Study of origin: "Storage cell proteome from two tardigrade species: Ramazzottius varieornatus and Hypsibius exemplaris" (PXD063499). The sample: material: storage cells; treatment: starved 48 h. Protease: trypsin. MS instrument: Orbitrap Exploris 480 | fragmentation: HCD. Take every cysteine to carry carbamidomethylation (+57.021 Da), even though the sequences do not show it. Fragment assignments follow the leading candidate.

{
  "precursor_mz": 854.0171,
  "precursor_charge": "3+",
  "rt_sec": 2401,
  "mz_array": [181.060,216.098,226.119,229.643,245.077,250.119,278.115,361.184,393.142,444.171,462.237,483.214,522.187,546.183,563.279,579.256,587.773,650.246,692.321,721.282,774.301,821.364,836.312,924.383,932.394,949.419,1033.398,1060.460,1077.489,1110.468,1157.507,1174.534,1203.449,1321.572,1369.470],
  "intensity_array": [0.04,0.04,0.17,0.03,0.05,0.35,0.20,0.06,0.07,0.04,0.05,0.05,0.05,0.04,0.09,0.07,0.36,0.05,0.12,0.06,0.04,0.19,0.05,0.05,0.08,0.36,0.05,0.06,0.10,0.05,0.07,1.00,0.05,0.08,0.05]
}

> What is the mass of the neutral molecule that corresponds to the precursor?
The expression (m/z − 1.00728) × 3 evaluates to 2559.029 Da.

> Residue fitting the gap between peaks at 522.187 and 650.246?
A gap of 128.059 fits glutamine (Q), residue mass 128.059.

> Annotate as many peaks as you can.
y3+ +GER (361.184), y4+ +T (462.237), y5+ +T (563.279), y6+ +E (692.321), y7+ +E (821.364), y8+ +Q (949.419), y9+ +Q (1077.489), y10+ +P (1174.534), y10++ (587.773), y11+ +M(+15.99) (1321.572), b2+ +NY (278.115), b3+ +D (393.142), b4+ +E (522.187), b5+ +Q (650.246), b6+ +A (721.282), b7+ +D (836.312), y8-NH3+ (932.394), y9-NH3+ (1060.460), y10-NH3+ (1157.507), y10-NH3++ (579.256), b9-H2O+ (1033.398), b12-NH3+ (1369.470), a2+ (250.119), int. SQ (216.098), int. PQ (226.119), int. DE (245.077), int. DEQA (444.171)

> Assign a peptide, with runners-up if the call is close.
NYDEQADSQSTM(+15.99)PQQEETTGER 99%

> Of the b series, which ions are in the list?
b2, b3, b4, b5, b6 and b7.

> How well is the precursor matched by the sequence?
Theoretical m/z = 854.0174, thus error = -0.3 ppm.

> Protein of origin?
Staphylococcal nuclease domain-containing protein 1 (RvY_09176-1, A0A1D1VD12, Ramazzottius varieornatus), residues 657 to 678.